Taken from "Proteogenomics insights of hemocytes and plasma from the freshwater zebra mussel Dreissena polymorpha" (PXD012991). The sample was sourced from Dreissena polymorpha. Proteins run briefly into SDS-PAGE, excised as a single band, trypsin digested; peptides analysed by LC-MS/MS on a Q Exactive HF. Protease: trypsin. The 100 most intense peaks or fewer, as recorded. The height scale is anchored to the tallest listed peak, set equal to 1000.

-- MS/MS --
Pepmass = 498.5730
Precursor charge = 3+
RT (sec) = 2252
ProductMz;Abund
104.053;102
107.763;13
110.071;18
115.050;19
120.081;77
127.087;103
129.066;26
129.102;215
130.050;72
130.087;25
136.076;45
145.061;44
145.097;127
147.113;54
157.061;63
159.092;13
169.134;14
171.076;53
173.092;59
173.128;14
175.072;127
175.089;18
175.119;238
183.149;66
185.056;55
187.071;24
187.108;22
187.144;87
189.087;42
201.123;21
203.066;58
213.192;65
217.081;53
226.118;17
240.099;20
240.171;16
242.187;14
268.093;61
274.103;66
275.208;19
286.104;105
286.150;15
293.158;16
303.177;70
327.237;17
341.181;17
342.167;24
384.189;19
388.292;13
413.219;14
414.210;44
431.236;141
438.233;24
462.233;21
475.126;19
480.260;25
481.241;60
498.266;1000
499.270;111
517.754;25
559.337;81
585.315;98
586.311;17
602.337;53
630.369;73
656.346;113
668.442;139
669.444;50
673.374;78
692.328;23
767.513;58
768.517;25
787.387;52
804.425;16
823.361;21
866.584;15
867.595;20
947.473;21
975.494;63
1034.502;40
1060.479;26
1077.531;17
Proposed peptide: no peptide assigned
Neutral mass: 1492.697 Da